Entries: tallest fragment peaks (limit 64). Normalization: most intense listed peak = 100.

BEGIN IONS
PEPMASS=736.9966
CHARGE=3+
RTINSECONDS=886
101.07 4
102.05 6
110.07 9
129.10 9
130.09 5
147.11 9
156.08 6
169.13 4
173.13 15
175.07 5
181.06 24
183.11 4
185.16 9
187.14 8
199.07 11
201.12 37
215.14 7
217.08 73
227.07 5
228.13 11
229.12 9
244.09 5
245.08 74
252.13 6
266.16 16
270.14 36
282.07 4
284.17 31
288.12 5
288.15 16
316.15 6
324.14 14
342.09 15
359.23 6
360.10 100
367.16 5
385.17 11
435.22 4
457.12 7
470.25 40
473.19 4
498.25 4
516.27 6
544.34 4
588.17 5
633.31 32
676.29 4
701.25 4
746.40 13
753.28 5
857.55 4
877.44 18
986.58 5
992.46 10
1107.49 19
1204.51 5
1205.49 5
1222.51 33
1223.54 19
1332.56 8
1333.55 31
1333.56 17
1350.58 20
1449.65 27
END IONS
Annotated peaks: imm. Q 101.07; imm. E 102.05; imm. H 110.07; y1-H2O 129.10; y1-NH3 130.09; y1 147.11; int(LS-CO) 173.13; int(SS) 175.07; int(LS-H2O) 183.11; int(LS) 201.12; a2 217.08; b2-H2O 227.07; int(VQ) 228.13; int(DL) 229.12; int(QD) 244.09; b2 245.08; y2-H2O 266.16; int(LSS-H2O) 270.14; y2 284.17; int(LSS) 288.15; int(DLS) 316.15; int(WH) 324.14; b3-H2O 342.09; b3 360.10; y3 470.25; b4 473.19; y4 633.31; y5 746.40; y6 877.44; y7 992.46; y8 1107.49; y9-H2O 1204.51; y9-NH3 1205.49; y9 1222.51; y10-NH3 1333.55; y10 1350.58; y11 1449.65
Peptide call: DEDLSSLVQDDDMLYWHK
Match confidence: 99%
Could also be: -
Modified residues: none | Chemical formula: C96H141N23O35S | Error: -0.1 ppm | Cleavages seen: 14 of 17 | Precursor neutral mass: 2207.968 Da | Order not fixed by the main ion series: D1-E2, S5-L7

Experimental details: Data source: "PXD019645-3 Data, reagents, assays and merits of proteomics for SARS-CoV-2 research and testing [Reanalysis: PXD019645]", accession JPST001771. Enzymatic digestion was performed using trypsin. Spectra were acquired on Orbitrap Fusion Lumos.